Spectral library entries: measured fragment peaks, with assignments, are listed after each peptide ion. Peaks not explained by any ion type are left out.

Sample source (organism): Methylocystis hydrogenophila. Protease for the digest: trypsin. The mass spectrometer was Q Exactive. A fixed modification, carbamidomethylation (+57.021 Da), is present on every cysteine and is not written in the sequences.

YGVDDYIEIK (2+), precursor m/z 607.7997
84.045 / 47 <immonium E-H2O>
84.081 / 75 <immonium K-NH3>
86.097 / 557 <immonium L/I>
102.055 / 43 <immonium E>
129.102 / 134 <y1-H2O>
130.086 / 63 <y1-NH3>
136.076 / 1000 <immonium Y>
147.113 / 134 <y1>
157.097 / 37 <internal GV>
193.098 / 79 <a2>
221.092 / 279 <b2>
260.197 / 119 <y2>
371.229 / 54 <y3-H2O>
389.238 / 72 <y3>
394.125 / 53 <internal DDY>
435.189 / 37 <b4>
502.327 / 49 <y4>
507.208 / 38 <internal DDYI>
665.388 / 79 <y5>
780.416 / 80 <y6>
895.439 / 269 <y7>
994.510 / 91 <y8>
1051.531 / 211 <y9>
P(correct): 99%

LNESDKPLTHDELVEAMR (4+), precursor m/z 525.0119
175.119 / 303 <y1>
201.124 / 330 <internal VE-CO>
211.108 / 102 <b2-NH3>
216.097 / 130 <internal NE-CO>
228.135 / 170 <b2>
229.118 / 350 <internal VE>
244.093 / 160 <internal NE>
253.093 / 61 <internal HD>
306.160 / 113 <y2>
354.141 / 60 <internal THD>
377.196 / 518 <y3>
488.229 / 133 <y4-H2O>
506.239 / 1000 <y4>
550.265 / 138 <y9++>
564.276 / 81 <internal PLTHD>
600.787 / 99 <y10++>
605.308 / 410 <y5>
617.289 / 73 <b11-NH3++>
623.969 / 106 <y16+++>
625.803 / 170 <b11++>
661.986 / 191 <y17+++>
681.811 / 198 <b12-NH3++>
690.325 / 470 <b12++>
693.323 / 61 <internal PLTHDE>
705.856 / 471 <y12++>
718.391 / 201 <y6>
738.351 / 100 <b13-NH3++>
746.870 / 151 <b13++>
769.906 / 71 <y13++>
770.402 / 91 <y13++ isotope>
827.416 / 66 <y14++>
847.440 / 192 <y7>
870.933 / 196 <y15++>
962.460 / 303 <y8>
1200.568 / 71 <y10>
P(correct): 99%

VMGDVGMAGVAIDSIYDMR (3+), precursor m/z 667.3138
157.134 / 146 <internal AI-CO>
173.128 / 70 <internal SI-CO>
175.119 / 100 <y1>
183.114 / 36 <internal SI-H2O>
185.128 / 82 <internal AI>
201.123 / 63 <internal SI>
203.121 / 220 <a2>
228.134 / 90 <internal AGV>
229.118 / 92 <internal ID>
231.116 / 91 <b2>
289.133 / 39 <y2-NH3>
300.154 / 57 <internal AID>
304.096 / 48 <internal MGD>
306.159 / 790 <y2>
403.164 / 86 <b4>
421.187 / 109 <y3>
502.233 / 40 <b5>
559.254 / 82 <b6>
584.250 / 540 <y4>
690.295 / 83 <b7>
697.333 / 181 <y5>
761.330 / 67 <b8>
784.365 / 572 <y6>
800.341 / 100 <b9-H2O>
818.354 / 358 <b9>
881.380 / 89 <y7-H2O>
899.393 / 1000 <y7>
917.421 / 141 <b10>
988.460 / 118 <b11>
1012.477 / 353 <y8>
1065.498 / 44 <y9-H2O>
1083.515 / 363 <y9>
1239.603 / 93 <y11>
1310.641 / 37 <y12>
P(correct): 99%

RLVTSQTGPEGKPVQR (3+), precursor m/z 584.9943
175.119 / 157 <y1>
186.124 / 178 <internal GK>
199.107 / 54 <internal PE-CO>
227.103 / 101 <internal PE>
250.153 / 55 <y4++>
284.124 / 87 <internal GPE>
334.199 / 58 <b6-H2O++>
342.711 / 69 <y6++>
343.205 / 50 <b6++>
369.260 / 99 <b3>
384.722 / 177 <b7-H2O++>
393.727 / 58 <b7++>
412.219 / 54 <internal PEGK>
413.233 / 152 <b8-H2O++>
455.759 / 415 <y8++>
470.309 / 118 <b4>
484.269 / 327 <y9++>
499.299 / 1000 <y4>
534.796 / 150 <y10++>
539.331 / 51 <b5-H2O>
557.342 / 147 <b5>
578.992 / 223 <parent-H2O+++>
579.323 / 355 <parent-NH3+++>
627.396 / 91 <y5>
657.406 / 51 <a6>
684.415 / 365 <y6>
685.403 / 432 <b6>
758.451 / 100 <a7>
786.446 / 207 <b7>
795.446 / 46 <y7-H2O>
813.458 / 155 <y7>
815.479 / 69 <a8>
843.467 / 471 <b8>
910.511 / 381 <y8>
967.532 / 220 <y9>
1068.580 / 71 <y10>
1069.565 / 194 <b10>
1126.580 / 116 <b11>
P(correct): 99%

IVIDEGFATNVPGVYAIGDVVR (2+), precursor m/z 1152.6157
175.119 / 31 <y1>
185.165 / 46 <a2>
213.160 / 71 <b2>
229.118 / 17 <internal ID>
302.098 / 16 <internal DEG>
328.187 / 12 <internal VID>
358.161 / 31 <internal IDE>
373.256 / 48 <y3>
415.183 / 19 <internal IDEG>
441.273 / 19 <b4>
449.168 / 24 <internal DEGF>
457.230 / 30 <internal VIDE>
545.304 / 92 <y5>
570.313 / 14 <b5>
627.336 / 31 <b6>
658.390 / 34 <y6>
729.428 / 51 <y7>
774.401 / 36 <b7>
827.427 / 12 <b8-H2O>
845.441 / 34 <b8>
892.488 / 96 <y8>
928.479 / 26 <b9-H2O>
946.490 / 15 <b9>
991.557 / 12 <y9>
1042.523 / 22 <b10-H2O>
1048.577 / 37 <y10>
1060.529 / 30 <b10>
1128.604 / 15 <y11-NH3>
1141.582 / 25 <b11-H2O>
1145.632 / 1000 <y11>
1159.600 / 110 <b11>
1244.700 / 120 <y12>
1358.744 / 151 <y13>
1459.789 / 201 <y14>
1513.811 / 19 <y15-NH3>
1530.829 / 187 <y15>
1677.896 / 48 <y16>
1734.915 / 96 <y17>
1863.964 / 19 <y18>
1979.002 / 30 <y19>
P(correct): 99%